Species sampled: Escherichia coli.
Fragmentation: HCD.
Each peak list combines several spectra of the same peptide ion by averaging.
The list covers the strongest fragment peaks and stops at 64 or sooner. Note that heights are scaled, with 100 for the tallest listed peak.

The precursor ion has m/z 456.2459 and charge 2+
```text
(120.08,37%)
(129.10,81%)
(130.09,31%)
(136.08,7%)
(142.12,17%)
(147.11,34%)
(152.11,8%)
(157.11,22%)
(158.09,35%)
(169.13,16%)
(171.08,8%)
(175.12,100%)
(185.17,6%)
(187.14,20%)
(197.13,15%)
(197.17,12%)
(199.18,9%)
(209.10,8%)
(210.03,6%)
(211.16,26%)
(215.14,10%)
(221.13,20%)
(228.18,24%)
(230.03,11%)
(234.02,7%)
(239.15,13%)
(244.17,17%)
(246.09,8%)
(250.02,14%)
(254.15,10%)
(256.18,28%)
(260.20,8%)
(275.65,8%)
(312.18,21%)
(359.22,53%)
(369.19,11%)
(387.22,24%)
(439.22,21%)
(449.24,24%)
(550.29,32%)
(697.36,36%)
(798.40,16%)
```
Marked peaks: y1 (175.12), F immonium (120.08), y5 (697.36), y1-NH3 (158.09), y4 (550.29), y3 (449.24), y1-H2O (157.11), y2 (312.18), a2 (187.14), y6 (798.40), b2-H2O (197.13), b6++ (369.19), b2 (215.14), y4++ (275.65)
Best match: LTFTHHR - high
PTMs: none
Formula: C41H62N14O10
Matched intensity: 42%
Protein: Uncharacterized protein YidR (yidR, P31455)
Residues: 283-289
Order not shown by the fragments: none